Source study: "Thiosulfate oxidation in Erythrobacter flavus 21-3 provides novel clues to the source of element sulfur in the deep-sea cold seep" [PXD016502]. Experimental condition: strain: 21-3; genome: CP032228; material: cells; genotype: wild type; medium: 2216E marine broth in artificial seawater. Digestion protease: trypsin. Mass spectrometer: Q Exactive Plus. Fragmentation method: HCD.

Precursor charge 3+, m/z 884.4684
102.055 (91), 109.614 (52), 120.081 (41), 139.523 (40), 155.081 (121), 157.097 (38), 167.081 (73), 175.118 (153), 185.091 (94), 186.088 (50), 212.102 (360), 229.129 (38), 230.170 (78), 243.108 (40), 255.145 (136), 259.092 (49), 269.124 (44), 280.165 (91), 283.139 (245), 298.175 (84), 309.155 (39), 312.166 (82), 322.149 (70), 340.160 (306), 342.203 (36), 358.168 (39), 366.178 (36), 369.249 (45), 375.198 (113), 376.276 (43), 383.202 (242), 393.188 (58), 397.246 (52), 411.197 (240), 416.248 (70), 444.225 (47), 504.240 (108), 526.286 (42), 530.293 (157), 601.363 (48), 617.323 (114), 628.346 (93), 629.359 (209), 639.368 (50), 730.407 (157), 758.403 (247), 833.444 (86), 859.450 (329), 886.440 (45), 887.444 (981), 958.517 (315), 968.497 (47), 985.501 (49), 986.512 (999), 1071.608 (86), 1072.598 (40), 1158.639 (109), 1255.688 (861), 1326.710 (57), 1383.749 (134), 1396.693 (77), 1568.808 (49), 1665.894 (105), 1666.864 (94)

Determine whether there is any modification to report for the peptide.
Yes. What should be reported: a TMT 6/10/11-plex tag on the N-terminus.

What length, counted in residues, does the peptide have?
23 residues long.

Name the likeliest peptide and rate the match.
{"(tmt)-WNVEEVPGGAGAPSLVELIEAER": 0.99}

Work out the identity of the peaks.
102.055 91 imm(E)
109.614 52 unassigned
120.081 41 unassigned
139.523 40 unassigned
155.081 121 int(PG)
157.097 38 int(PS-CO)
167.081 73 int(PS-H2O)
175.118 153 y1
185.091 94 int(PS)
186.088 50 int(GGA)
212.102 360 int(PGG)
229.129 38 unassigned
230.170 78 tag ion
243.108 40 int(GGAG)
255.145 136 unassigned
259.092 49 int(EE)
269.124 44 unassigned
280.165 91 int(PSL-H2O)
283.139 245 int(PGGA)
298.175 84 int(PSL)
309.155 39 unassigned
312.166 82 unassigned
322.149 70 unassigned
340.160 306 int(PGGAG)
342.203 36 int(LVE)
358.168 39 y3-NH3
366.178 36 unassigned
369.249 45 unassigned
375.198 113 y3
376.276 43 unassigned
383.202 242 unassigned
393.188 58 unassigned
397.246 52 int(PSLV)
411.197 240 int(PGGAGA)
416.248 70 b1
444.225 47 unassigned
504.240 108 y4
526.286 42 int(PSLVE)
530.293 157 b2
601.363 48 a3
617.323 114 y5
628.346 93 y11++
629.359 209 b3
639.368 50 int(PSLVEL)
730.407 157 y6
758.403 247 b4
833.444 86 y17++
859.450 329 y7
886.440 45 unassigned
887.444 981 b5
958.517 315 y8
968.497 47 b6-H2O
985.501 49 unassigned
986.512 999 b6
1071.608 86 y9
1072.598 40 unassigned
1158.639 109 y10
1255.688 861 y11
1326.710 57 unassigned
1383.749 134 y13
1396.693 77 b12
1568.808 49 unassigned
1665.894 105 unassigned
1666.864 94 unassigned

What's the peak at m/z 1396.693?
For m/z 1396.693, the assignment is b12: the first 12 residues (WNVEEVPGGAGA), charge 1+.